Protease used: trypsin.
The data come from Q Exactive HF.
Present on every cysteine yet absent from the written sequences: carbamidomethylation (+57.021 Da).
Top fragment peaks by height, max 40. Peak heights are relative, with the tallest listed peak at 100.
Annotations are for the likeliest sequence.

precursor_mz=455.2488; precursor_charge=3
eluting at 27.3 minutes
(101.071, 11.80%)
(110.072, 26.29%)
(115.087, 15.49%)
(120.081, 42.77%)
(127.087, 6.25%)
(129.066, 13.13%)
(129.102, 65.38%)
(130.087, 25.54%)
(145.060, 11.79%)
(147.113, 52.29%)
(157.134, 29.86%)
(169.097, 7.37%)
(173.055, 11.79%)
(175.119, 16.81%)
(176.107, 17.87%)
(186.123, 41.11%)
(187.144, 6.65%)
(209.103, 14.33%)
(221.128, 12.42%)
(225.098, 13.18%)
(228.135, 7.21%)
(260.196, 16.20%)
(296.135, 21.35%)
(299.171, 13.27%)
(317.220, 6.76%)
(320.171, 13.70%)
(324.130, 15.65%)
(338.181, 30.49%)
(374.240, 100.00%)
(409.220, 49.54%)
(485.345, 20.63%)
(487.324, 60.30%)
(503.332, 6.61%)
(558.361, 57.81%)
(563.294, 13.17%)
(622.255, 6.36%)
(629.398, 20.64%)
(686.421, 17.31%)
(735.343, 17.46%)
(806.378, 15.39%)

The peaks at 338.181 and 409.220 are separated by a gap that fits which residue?
Here the gap is 71.039, a match for alanine (A) with its residue mass of 71.037.

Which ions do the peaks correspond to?
374.24: y4; 129.10: y1-H2O; 487.32: y5; 558.36: y6; 147.11: y1; 409.22: b4; 338.18: b3; 110.07: imm(H); 130.09: y1-NH3; 296.14: internal-SHA; 629.40: y7; 735.34: b8; 686.42: y8; 260.20: y2; 806.38: b9; 209.10: internal-HA; 320.17: b3-H2O; 299.17: internal-AIGG; 225.10: internal-SH; 563.29: b6; 129.07: internal-GA; 101.07: internal-GA-CO; 145.06: internal-GN[+0.9840]-CO; 173.06: internal-GN[+0.9840]; 169.10: internal-AP; 228.14: internal-IGG; 317.22: y3

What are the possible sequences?
LSHAPGN[+0.9840]GAAIGGLK - very high

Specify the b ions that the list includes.
b3, b4, b6, b8 and b9.

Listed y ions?
y1, y2, y3, y4, y5, y6, y7 and y8.

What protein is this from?
Phosphoglucomutase, alpha-D-glucose phosphate-specific (DC432_05495, A0A2T7WSI5, Microbacterium testaceum), residues 484 to 498; number of other genes with the same peptide: 5.